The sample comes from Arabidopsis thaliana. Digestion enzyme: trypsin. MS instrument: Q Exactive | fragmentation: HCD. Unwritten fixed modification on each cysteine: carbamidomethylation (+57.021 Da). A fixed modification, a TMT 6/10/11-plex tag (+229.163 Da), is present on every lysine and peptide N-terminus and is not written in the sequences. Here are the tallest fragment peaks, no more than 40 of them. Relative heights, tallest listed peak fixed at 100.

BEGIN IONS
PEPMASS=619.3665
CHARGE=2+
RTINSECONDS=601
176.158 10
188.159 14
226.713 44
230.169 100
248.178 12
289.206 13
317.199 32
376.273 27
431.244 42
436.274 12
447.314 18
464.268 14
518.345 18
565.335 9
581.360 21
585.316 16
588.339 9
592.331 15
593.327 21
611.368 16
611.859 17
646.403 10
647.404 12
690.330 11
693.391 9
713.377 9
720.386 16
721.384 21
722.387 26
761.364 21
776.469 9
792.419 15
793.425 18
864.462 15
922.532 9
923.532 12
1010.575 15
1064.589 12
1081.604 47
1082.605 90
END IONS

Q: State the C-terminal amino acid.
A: That is lysine (K).

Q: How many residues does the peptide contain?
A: Residue count: 7.

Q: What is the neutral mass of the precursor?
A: 1236.718 Da. Working: subtract the proton mass 1.00728 from the m/z, then multiply by 2.

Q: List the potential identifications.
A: SFQQAAK, 99%

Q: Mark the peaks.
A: 230.169 intact tag; 289.206 a1; 317.199 b1; 376.273 y1; 436.274 a2; 447.314 y2; 464.268 b2; 518.345 y3; 592.331 b3; 646.403 y4; 720.386 b4